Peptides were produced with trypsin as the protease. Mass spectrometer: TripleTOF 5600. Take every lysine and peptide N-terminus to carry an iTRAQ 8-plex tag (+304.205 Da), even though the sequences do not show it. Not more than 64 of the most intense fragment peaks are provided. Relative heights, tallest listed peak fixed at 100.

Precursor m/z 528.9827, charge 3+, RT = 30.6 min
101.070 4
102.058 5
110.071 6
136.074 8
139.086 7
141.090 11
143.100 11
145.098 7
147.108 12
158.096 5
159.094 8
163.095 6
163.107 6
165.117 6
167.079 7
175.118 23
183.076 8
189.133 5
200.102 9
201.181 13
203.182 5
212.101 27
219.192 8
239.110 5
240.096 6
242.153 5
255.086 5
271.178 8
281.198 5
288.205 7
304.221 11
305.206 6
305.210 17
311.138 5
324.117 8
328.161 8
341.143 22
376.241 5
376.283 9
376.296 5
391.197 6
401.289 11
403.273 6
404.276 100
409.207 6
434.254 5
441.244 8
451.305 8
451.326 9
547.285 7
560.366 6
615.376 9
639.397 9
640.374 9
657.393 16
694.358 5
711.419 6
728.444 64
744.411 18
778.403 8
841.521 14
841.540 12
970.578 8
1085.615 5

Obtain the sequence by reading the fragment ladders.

The uncharged mass of the precursor at m/z 528.9827 (3+) is 1583.926 Da.

The y-ion series, read from the C-terminus, with a start of 19.018 (water plus a proton):
y1 175.118: +156.100 = R
y2 288.205: +113.087 = L/I
y3 401.289: +113.084 = L/I
y5 657.393: +256.104 = tentatively Q + Q
y6 728.444: +71.051 = A
y7 841.521: +113.077 = L/I
y8 970.578: +129.057 = E
Subtracting the last y ion from MH+: 614.36 = a mass that would fit F + Y, after taking off the terminal +304.21

b series, read from the N-terminus, starting from a proton (1.007):
b1 404.276: +403.269 = V with the terminal +304.21
b3 615.376: +211.100 = a mass that would fit N + P
b4 744.411: +129.035 = E

Putting the steps together: V{211.100}ELA{256.104}LLR. This is not a full sequence. I and L are not distinguished.

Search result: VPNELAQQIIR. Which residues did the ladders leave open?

PN weighs 211.096, for the gap of 211.100.
QQ weighs 256.117, for the gap of 256.104.
Its calculated mass is 1583.930 Da, and the precursor gives 1583.926.

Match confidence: 0.99
Assignments: immonium Q at 101.070 | y(1) at 175.118 | int AQ at 200.102 | int PN at 212.101 | y(2)-NH3 at 271.178 | y(2) at 288.205 | tag ion at 305.210 | int AQQ at 328.161 | int PNE at 341.143 | a(1) at 376.283 | y(3) at 401.289 | b(1) at 404.276 | int LAQQ at 441.244 | b(3) at 615.376 | y(5)-NH3 at 640.374 | y(5) at 657.393 | y(6)-NH3 at 711.419 | y(6) at 728.444 | b(4) at 744.411 | y(7) at 841.521 | y(8) at 970.578